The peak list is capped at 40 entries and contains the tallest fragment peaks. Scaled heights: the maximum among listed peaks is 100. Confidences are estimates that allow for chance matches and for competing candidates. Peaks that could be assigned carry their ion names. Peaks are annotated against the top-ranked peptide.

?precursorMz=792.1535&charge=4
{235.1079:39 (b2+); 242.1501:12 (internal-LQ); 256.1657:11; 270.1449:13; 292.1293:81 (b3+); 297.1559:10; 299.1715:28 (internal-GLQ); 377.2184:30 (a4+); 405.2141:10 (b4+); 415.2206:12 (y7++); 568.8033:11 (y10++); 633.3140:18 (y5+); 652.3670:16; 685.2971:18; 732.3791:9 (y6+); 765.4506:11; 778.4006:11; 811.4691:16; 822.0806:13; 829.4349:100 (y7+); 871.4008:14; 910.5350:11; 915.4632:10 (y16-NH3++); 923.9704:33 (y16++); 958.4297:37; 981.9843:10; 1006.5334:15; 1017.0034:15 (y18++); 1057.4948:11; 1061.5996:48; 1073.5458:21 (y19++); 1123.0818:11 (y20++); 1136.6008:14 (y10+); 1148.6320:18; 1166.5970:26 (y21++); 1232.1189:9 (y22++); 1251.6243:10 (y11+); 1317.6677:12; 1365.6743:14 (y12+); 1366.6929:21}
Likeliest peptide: YAGLQGLMSVLADIRPN[Deamidated]NDLGHPVC[Carbamidomethyl]ANLR
Posterior probability: 80%
Also possible: YAGLQGLMSVLADIRPNN[Deamidated]DLGHPVC[Carbamidomethyl]ANLR 15%
Too few site-determining ions to place the modification firmly.
From protein: Glycogen debranching enzyme (agla, A0A8C4DB78)
Precursor neutral mass: 3164.585 Da

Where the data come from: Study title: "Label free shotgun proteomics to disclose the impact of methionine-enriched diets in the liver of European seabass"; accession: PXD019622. Sample source (organism): Dicentrarchus labrax. Experimental condition: material: liver; time: 85 days of feeding. For digestion, trypsin was used. Which instrument? Q Exactive.